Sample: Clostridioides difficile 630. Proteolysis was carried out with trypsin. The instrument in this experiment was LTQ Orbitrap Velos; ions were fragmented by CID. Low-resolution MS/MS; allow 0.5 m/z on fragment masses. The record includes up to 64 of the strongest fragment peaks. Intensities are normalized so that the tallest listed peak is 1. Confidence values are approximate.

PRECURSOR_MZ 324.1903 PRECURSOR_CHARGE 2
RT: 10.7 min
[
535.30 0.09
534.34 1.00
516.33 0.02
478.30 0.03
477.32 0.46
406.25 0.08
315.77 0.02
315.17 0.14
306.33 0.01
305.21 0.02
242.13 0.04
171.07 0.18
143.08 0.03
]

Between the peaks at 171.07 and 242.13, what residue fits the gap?
Between the peaks lies a gap of 71.06, matching alanine (A), for which the residue mass is 71.04.

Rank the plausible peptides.
IGATSAK [firm]

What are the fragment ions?
a2 = 143.08, b2 = 171.07, b3 = 242.13, y3 = 305.21, prec-H2O++ = 315.17, y4 = 406.25, y5 = 477.32, y5 M+1 = 478.30, y6-H2O = 516.33, y6 = 534.34, y6 M+1 = 535.30

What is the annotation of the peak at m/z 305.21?
The signal at m/z 305.21 is annotated y3: the last 3 residues (SAK), charge 1+.

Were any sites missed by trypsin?
There are none.

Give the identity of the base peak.
The ion observed at m/z 534.34 is y6. It represents the last 6 residues (GATSAK), charge 1+.